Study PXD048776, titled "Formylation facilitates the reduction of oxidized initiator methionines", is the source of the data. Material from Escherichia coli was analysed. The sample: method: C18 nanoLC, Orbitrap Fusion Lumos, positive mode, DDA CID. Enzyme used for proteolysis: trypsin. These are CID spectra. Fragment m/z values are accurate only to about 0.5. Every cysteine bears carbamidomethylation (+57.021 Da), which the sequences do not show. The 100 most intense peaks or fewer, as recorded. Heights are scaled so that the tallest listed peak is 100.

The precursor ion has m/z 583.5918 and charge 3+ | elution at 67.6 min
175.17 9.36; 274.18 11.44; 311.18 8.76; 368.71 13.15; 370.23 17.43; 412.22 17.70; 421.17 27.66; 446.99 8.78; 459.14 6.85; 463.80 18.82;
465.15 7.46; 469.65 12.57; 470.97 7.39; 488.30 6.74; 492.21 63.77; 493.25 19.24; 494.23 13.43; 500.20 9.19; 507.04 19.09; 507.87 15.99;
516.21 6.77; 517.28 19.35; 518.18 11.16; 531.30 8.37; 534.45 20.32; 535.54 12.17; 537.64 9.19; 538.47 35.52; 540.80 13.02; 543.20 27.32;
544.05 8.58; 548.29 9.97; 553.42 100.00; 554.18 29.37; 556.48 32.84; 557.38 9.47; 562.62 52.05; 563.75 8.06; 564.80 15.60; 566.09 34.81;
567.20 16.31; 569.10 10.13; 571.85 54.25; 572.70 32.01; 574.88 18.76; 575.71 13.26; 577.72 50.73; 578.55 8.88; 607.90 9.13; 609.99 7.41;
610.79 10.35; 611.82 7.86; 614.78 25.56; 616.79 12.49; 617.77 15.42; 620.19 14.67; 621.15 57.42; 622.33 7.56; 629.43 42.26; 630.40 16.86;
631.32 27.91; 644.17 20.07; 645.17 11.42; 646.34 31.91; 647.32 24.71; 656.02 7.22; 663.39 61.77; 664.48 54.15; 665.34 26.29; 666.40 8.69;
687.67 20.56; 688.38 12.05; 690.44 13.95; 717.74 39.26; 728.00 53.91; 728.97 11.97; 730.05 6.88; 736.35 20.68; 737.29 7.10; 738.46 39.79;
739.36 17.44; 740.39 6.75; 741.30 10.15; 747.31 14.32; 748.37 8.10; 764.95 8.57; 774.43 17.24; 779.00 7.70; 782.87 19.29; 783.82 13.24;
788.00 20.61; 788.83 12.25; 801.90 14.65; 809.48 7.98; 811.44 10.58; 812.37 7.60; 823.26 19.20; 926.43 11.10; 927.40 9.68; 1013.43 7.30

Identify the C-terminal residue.
Residue: arginine (R).

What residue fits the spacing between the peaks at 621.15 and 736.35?
The two peaks differ by 115.20; this matches aspartate (D), residue mass 115.03.

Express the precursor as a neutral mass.
Multiplying (m/z − 1.00728) by 3 gives a neutral mass of 1747.754 Da.

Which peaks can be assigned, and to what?
175.17 = y1, 274.18 = y2, 370.23 = b4, 412.22 = y7^2, 421.17 = y3, 463.80 = b8^2, 469.65 = y8^2, 492.21 = y4, 493.25 = y4 isotope, 500.20 = b5-17, 517.28 = b5, 543.20 = y9^2, 564.80 = b10^2, 577.72 = p-18^3, 616.79 = y10^2, 621.15 = y5, 622.33 = y5 isotope, 629.43 = b11^2, 646.34 = b6-18, 690.44 = y11^2, 736.35 = y6, 737.29 = y6 isotope, 738.46 = b13^2, 747.31 = y12^2, 779.00 = b14-18^2, 782.87 = y13^2, 788.00 = b14^2, 811.44 = b7, 823.26 = y7, 926.43 = b8, 1013.43 = b9

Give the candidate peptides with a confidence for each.
ALANFM[+15.9949]FDSDEAM[+15.9949]VR
Match confidence: very strong, 99%